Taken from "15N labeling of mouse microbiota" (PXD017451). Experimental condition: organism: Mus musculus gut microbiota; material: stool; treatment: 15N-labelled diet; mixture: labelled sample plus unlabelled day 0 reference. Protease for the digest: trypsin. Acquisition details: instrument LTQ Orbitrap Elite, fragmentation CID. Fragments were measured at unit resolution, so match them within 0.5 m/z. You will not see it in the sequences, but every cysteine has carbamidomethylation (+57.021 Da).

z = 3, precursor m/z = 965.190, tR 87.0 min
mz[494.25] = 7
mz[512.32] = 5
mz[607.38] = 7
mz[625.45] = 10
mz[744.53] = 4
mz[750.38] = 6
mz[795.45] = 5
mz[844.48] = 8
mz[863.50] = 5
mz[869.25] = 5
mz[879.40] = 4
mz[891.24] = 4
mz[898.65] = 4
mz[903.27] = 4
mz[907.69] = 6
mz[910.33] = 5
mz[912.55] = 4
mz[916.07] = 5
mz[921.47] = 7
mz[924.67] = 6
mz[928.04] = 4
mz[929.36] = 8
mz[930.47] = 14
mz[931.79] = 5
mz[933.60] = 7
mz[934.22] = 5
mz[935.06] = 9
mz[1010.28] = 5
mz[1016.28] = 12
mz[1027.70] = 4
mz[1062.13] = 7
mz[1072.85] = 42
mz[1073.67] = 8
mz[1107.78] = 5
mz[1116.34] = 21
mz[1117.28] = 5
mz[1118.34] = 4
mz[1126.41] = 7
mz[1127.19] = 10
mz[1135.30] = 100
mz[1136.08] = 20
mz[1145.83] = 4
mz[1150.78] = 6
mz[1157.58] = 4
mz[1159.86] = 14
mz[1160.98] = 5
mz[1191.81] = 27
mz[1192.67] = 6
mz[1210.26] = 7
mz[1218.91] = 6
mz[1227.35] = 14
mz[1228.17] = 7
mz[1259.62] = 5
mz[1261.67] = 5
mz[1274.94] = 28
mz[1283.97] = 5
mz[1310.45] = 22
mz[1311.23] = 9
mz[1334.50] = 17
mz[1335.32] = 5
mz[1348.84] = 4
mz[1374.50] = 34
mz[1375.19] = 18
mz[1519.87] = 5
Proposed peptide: LITLAIPVNKPGRFESFFLSSTEAQQ, 0.99
Formula: C133H209N33O39; Bond coverage: 14 of 25; Precursor neutral mass: 2892.548 Da; Peptide ends: one end was not made by the enzyme; Order not fixed by the main ion series: T3-L4, P7-K10, P11-S16
Interpreted peaks:
* 494.25 = b5-H2O
* 512.32 = b5
* 607.38 = b6-H2O
* 625.45 = b6
* 750.38 = y7
* 863.50 = y8
* 869.25 = b16 2+
* 916.07 = y16 2+
* 1016.28 = b18 2+
* 1072.85 = b19 2+
* 1116.34 = b20 2+
* 1135.30 = y20 2+
* 1157.58 = y10
* 1159.86 = b21 2+
* 1191.81 = y21 2+
* 1210.26 = b22 2+
* 1227.35 = y22 2+
* 1274.94 = b23 2+
* 1310.45 = b24 2+
* 1334.50 = y24 2+
* 1374.50 = b25 2+